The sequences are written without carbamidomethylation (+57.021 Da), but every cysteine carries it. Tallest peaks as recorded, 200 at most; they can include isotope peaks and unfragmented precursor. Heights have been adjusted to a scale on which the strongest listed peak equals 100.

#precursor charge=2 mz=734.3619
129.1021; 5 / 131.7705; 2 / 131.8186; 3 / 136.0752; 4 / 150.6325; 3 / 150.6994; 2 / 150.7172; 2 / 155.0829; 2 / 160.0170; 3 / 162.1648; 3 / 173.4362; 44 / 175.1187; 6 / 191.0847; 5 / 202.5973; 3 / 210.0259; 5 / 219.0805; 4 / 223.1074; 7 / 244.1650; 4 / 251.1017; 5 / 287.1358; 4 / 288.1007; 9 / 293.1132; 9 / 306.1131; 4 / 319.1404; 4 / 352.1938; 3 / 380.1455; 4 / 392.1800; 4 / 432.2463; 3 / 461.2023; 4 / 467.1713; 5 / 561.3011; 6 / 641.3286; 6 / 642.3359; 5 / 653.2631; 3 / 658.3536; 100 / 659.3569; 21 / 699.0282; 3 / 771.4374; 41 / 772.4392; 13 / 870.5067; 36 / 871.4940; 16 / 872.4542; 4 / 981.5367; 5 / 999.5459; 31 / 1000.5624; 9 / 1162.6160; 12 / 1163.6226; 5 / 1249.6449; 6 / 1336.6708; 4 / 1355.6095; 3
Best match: MSSYEVLPGTVER, 0.99
Mods: none
Monoisotopic mass: 1466.7075 Da
Intensity explained: 72%
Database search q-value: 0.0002
Protein match: Tripartite motif-containing 80 (Trim80, Q3V061)
Organism: Mus musculus
Observed mass: 1466.709 Da
Residues whose order the peaks leave open: G9-E12
Assignments:
m/z 136.0752: Imm-Y
m/z 155.0829: PG internal
m/z 175.1187: y1
m/z 191.0847: a2
m/z 219.0805: b2
m/z 223.1074: SY-CO internal
m/z 251.1017: SY internal
m/z 287.1358: y2-NH3
m/z 288.1007: b3-H2O
m/z 293.1132: YE internal
m/z 306.1131: b3
m/z 380.1455: SYE internal
m/z 392.1800: YEV internal
m/z 561.3011: y5
m/z 641.3286: y6-NH3
m/z 642.3359: y6-NH3 iso1
m/z 658.3536: y6
m/z 659.3569: y6 iso1
m/z 771.4374: y7
m/z 772.4392: y7 iso1
m/z 870.5067: y8
m/z 981.5367: y9-H2O
m/z 999.5459: y9
m/z 1162.6160: y10
m/z 1163.6226: y10 iso1
m/z 1249.6449: y11
m/z 1336.6708: y12

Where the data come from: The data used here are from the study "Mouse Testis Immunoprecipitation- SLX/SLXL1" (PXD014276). The sample is from Mus musculus. Immunoprecipitation of SLX/SLXL1 from mouse testis lysate followed by mass spectrometry. Testes from wild type, Slx knockout, Slxl1 knockout and double knockout males were compared to identify interacting proteins. The sample: material: testis lysate; treatment: SLX/SLXL1 antibody immunoprecipitation. Digestion was done with trypsin. Method used for fragmentation: HCD.